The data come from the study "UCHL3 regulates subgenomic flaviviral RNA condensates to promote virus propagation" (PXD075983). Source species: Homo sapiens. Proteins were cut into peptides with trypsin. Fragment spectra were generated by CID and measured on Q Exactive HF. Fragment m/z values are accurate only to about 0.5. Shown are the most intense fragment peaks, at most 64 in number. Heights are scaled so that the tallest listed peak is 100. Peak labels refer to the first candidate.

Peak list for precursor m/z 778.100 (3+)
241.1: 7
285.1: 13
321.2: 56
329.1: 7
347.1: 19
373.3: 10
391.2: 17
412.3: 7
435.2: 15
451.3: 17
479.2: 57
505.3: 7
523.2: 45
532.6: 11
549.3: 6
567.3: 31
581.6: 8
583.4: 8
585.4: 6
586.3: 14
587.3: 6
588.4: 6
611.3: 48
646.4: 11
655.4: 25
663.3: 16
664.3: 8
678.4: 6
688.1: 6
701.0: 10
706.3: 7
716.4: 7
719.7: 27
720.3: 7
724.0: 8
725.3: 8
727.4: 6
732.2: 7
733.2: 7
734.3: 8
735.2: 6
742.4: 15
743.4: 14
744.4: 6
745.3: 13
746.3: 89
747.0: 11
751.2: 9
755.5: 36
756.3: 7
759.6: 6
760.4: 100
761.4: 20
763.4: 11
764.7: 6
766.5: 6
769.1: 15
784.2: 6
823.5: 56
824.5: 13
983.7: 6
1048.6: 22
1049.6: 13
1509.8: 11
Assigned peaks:
451.3  y(1)
823.5  y(4)
412.3  y(4)^2
586.3  y(7)^2
727.4  y(10)^2
532.6  b(7)^2
646.4  b(9)^2
1509.8  b(11)
755.5  b(11)^2
523.2  b(7)-18^2
746.3  b(11)-18^2
824.5  y(4) isotope
Hits:
- [TMTpro]-GQEYPAIVEFAPFQK[TMTpro] (90%)
Mods: a TMTpro tag on the N-terminus and a TMTpro tag on K15; Molecular formula: C98[13C]14H168N20[15N]4O29; Explained intensity: 29%; Bonds covered: 6 of 14; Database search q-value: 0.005; Species: Homo sapiens